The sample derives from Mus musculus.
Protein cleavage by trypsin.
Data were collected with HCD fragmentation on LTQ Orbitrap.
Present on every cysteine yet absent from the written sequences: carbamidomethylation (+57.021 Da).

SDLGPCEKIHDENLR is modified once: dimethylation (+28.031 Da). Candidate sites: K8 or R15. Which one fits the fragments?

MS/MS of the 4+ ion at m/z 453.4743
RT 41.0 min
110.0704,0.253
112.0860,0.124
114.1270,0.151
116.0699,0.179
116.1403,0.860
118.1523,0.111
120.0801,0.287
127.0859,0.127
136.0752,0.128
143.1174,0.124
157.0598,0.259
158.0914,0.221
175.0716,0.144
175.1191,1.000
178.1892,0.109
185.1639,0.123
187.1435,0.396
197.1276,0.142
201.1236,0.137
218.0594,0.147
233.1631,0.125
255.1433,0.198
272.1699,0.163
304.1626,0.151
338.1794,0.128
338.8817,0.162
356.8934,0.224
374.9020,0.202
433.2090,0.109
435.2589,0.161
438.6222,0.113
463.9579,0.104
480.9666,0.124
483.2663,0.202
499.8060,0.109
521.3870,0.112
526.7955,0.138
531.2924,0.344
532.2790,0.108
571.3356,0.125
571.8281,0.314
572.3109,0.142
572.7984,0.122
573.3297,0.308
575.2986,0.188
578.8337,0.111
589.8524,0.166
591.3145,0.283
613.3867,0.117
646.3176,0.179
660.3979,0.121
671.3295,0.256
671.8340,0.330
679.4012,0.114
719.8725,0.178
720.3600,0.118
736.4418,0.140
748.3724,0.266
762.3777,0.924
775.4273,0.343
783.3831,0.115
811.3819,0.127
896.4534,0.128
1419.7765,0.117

Localized to K8: SDLGPCEK(me2)IHDENLR. The site that agrees with y1 at 175.1191, y4 at 531.2924 and y5 at 646.3176 is K8 and not R15.

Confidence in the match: 90%
Peak labels:
110.0704  imm H
112.0860  imm R-NH3
158.0914  y1-NH3
175.0716  a2
175.1191  y1
526.7955  y8 2+
531.2924  y4
591.3145  y9 2+
646.3176  y5
671.3295  y10 2+
671.8340  y10 2+ M+1
719.8725  y11 2+
748.3724  y12 2+
783.3831  y6
896.4534  y7